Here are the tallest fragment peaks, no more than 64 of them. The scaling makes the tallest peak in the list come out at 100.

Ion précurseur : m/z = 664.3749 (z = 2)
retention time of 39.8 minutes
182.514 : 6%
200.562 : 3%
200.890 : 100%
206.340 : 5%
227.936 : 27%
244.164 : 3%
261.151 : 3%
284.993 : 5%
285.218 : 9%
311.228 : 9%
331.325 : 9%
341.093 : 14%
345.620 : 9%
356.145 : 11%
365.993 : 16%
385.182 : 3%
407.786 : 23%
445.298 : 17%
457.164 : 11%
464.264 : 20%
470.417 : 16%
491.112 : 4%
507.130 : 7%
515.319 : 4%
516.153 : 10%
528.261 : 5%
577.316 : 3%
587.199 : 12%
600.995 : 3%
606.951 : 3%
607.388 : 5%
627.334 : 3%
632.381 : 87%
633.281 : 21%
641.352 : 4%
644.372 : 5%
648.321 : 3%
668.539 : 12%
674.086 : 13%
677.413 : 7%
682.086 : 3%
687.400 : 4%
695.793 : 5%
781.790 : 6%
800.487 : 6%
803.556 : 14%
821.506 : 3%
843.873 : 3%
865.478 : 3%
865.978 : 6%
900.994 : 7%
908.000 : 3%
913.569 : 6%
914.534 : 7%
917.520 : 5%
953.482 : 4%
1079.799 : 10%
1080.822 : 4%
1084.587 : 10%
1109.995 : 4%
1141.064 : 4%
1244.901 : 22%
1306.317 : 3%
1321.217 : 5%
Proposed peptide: N[Deamidated]ADIIITATGLPK
Estimated confidence: 60%
Other candidates: none close
Observed mass: 1326.735 Da
Matched peaks: y2+ (244.164); y5+ (515.319); b5+ (528.261); b6+ (641.352); y7+ (687.400); y8+ (800.487); y9+ (913.569); b10-H2O+ (953.482); b11+ (1084.587)

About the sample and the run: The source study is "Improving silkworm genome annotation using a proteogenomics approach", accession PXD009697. The sample derives from Bombyx mori. Proteins were proteolysed with trypsin. Source instrument: LTQ Orbitrap.